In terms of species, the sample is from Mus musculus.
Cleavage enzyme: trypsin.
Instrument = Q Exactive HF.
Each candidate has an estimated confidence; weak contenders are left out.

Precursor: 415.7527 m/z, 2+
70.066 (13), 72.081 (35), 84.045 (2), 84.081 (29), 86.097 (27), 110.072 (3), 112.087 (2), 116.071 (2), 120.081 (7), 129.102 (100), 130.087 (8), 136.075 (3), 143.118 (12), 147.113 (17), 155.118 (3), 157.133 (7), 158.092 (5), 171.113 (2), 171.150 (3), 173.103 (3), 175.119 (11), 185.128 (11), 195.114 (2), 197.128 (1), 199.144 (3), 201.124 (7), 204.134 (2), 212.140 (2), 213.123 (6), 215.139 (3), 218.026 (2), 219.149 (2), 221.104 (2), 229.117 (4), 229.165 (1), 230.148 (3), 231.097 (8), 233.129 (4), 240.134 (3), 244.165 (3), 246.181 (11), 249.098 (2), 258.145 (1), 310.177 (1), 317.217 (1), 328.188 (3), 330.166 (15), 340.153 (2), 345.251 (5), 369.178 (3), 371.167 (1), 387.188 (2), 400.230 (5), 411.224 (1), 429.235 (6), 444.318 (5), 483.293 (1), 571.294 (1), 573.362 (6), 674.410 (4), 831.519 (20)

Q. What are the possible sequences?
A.
- [Carbamidomethyl]-VTEVVVK	90%

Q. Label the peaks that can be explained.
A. 72.081 imm(V); 84.045 imm(E-H2O); 84.081 imm(K-NH3); 129.102 a1; 130.087 y1-NH3; 147.113 y1; 171.150 VV-CO internal; 199.144 VV internal; 201.124 EV-CO internal; 229.117 EV internal; 230.148 a2; 231.097 TE internal; 240.134 b2-H2O; 246.181 y2; 258.145 b2; 310.177 EVV-H2O internal; 328.188 EVV internal; 330.166 TEV internal; 345.251 y3; 369.178 b3-H2O; 387.188 b3; 429.235 TEVV internal; 444.318 y4; 573.362 y5; 674.410 y6

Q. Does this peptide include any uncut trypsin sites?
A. Zero.

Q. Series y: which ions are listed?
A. y1, y2, y3, y4, y5 and y6.

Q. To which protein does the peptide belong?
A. Clusterin (Clu, Q06890), residues 401 to 407.